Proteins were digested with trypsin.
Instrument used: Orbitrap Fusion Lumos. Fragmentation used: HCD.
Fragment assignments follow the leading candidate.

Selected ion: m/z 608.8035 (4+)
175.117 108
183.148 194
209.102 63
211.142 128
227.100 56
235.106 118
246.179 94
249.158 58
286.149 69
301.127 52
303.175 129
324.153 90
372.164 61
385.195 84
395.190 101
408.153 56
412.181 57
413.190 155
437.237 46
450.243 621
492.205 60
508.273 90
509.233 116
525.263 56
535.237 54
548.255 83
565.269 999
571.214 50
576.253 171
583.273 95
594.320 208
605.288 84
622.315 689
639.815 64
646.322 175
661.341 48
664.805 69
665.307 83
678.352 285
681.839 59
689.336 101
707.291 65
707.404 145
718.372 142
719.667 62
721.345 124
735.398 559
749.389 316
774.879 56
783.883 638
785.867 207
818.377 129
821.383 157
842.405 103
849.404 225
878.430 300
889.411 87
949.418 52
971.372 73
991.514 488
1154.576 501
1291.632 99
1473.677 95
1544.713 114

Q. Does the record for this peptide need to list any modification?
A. No, nothing to report.

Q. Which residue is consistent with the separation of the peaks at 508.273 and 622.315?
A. Observed 114.042, residue mass 114.043, matched to asparagine (N).

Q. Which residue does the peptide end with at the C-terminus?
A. Arginine, i.e. R.

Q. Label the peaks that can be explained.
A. y1 = 175.12, y2 = 303.18, y3 = 450.24, y4 = 565.27, y5 = 678.35, y6 = 749.39, y7 = 878.43, y8 = 991.51, y9 = 1154.58, y10 = 1291.63, y10^2 = 646.32, y11^2 = 681.84, y13^2 = 783.88, y14^2 = 849.40, b2 = 211.14, b4 = 437.24, b5 = 508.27, b6 = 622.32, b7 = 735.40, b12^2 = 639.82, b13^2 = 721.35, b15^2 = 842.41, y2-17 = 286.15, y13-18^2 = 774.88, b6-17 = 605.29, b7-17 = 718.37, a2 = 183.15, a6 = 594.32, a7 = 707.40, internal-AH = 209.10, internal-PE = 227.10, internal-HY = 301.13, internal-PPE = 324.15, internal-AHY = 372.16, internal-PPEA = 395.19, internal-PEAN = 412.18, internal-GFAH = 413.19, internal-PPEAN = 509.23, internal-PEANL = 525.26

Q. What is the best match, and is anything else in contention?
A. LPPEANLMGFAHYLEALDFQR
Certainty: 0.99
Next best: none

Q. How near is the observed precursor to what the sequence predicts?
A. Theoretical m/z 608.8071; mass error -6.0 ppm.